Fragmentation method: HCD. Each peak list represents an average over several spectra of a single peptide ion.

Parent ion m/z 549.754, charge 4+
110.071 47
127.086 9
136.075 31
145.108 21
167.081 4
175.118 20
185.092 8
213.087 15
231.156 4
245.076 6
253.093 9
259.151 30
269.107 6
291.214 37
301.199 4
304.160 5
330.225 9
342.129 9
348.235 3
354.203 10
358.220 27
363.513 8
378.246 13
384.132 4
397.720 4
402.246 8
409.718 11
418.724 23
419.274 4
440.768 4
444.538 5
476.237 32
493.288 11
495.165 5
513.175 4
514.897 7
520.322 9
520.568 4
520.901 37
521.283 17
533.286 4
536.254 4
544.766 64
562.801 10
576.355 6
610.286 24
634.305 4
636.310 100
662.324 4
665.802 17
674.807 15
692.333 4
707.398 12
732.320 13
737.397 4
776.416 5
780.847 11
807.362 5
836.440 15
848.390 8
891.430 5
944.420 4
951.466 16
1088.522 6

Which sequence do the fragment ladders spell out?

The uncharged mass of the precursor at m/z 549.754 (4+) is 2194.987 Da.

y series, read from the C-terminus, beginning at water plus a proton (19.018):
y1 175.118: +156.100 = R
y2 304.160: +129.042 = E
y3 576.355: +272.195 = K(+144.10)
y4 707.398: +131.043 = M
y5 836.440: +129.042 = E
y6 951.466: +115.026 = D
y7 1088.522: +137.056 = H
MH+ minus the last y ion: 1107.47 = an unassigned stretch

The b ladder begins at 1.007 (a proton) and is read from the N-terminus:
b1 259.151: +258.144 = N with the terminal +144.10
b2 358.220: +99.069 = V
b3 521.283: +163.063 = Y
b4 636.310: +115.027 = D
b6 848.390: +212.080 = tentatively D + P, order unknown

The complement of y 1088.522 lies 260.09 from b 848.390: tentatively E + M, order unknown

Together the steps give [+144.1021]-NVYD<212.080><260.09>HDEMK[+144.1021]ER, with each open stretch written as its mass.

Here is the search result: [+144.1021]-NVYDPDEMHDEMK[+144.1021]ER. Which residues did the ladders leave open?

212.080 Da is PD, whose residues add up to 212.080.
260.09 Da is EM, whose residues add up to 260.083.
Whole peptide: calculated 2194.987 Da, measured 2194.987.

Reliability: very strong, 99%
Fragment annotation:
| m/z | ion |
|---|---|
| 175.118 | y1 |
| 304.160 | y2 |
| 576.355 | y3 |
| 707.398 | y4 |
| 354.203 | y4^2 |
| 836.440 | y5 |
| 418.724 | y5^2 |
| 951.466 | y6 |
| 476.237 | y6^2 |
| 1088.522 | y7 |
| 544.766 | y7^2 |
| 363.513 | y7^3 |
| 610.286 | y8^2 |
| 674.807 | y9^2 |
| 732.320 | y10^2 |
| 780.847 | y11^2 |
| 520.901 | y11^3 |
| 259.151 | b1 |
| 358.220 | b2 |
| 521.283 | b3 |
| 636.310 | b4 |
| 848.390 | b6 |
| 409.718 | y5-H2O^2 |
| 536.254 | y7-NH3^2 |
| 665.802 | y9-H2O^2 |
| 231.156 | a1 |
| 330.225 | a2 |
| 493.288 | a3 |
| 185.092 | int(DP-CO) |
| 213.087 | int(DP) |
| 245.076 | int(DE) |
| 253.093 | int(HD) |
| 269.107 | int(MH) |
| 342.129 | int(PDE) |
| 384.132 | int(MHD) |
| 402.246 | int(K[+144.1021]E) |
| 513.175 | int(DEMH) |
| 533.286 | int(EMK[+144.1021]) |
| 662.324 | int(EMK[+144.1021]E) |
| 110.071 | imm(H) |
| 136.075 | imm(Y) |
| 145.108 | whole tag |